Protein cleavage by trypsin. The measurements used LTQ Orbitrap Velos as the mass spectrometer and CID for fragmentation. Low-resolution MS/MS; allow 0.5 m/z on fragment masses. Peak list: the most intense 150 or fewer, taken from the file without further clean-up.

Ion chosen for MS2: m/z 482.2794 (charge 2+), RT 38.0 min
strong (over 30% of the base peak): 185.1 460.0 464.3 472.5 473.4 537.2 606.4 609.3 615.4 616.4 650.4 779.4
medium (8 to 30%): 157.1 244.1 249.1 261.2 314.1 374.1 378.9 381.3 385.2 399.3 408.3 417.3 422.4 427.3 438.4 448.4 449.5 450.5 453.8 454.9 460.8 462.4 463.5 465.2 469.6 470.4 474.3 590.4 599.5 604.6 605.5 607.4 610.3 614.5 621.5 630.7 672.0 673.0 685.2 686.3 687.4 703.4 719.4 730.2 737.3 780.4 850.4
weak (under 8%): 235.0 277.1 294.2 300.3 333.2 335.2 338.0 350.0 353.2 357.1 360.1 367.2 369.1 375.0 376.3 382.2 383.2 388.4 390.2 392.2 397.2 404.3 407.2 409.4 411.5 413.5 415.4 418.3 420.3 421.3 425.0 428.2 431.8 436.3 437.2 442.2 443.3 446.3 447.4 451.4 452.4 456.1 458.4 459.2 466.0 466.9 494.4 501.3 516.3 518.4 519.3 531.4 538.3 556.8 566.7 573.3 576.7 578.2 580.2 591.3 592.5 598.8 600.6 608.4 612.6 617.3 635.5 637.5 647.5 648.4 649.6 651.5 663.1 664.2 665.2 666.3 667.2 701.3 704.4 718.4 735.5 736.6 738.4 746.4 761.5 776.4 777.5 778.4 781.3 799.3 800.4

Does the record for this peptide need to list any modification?
No modification to report.

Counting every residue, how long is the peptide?
The peptide has 8 residues.

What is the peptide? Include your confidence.
LAEIYINK
Confidence: 99%

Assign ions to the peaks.
157.1 = a2, 185.1 = b2, 244.1 = y2-NH3, 261.2 = y2, 314.1 = b3, 374.1 = y3, 427.3 = b4, 428.2 = b4 13C, 473.4 = p-H2O++, 537.2 = y4, 538.3 = y4 13C, 590.4 = b5, 591.3 = b5 13C, 650.4 = y5, 651.5 = y5 13C, 703.4 = b6, 704.4 = b6 13C, 779.4 = y6, 780.4 = y6 13C, 850.4 = y7

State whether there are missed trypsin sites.
None.

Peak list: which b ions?
b2, b3, b4, b5 and b6.

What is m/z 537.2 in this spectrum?
The peak at m/z 537.2 is the ion y4, which here means the last 4 residues (YINK), charge 1+.

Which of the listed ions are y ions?
y2, y3, y4, y5, y6 and y7.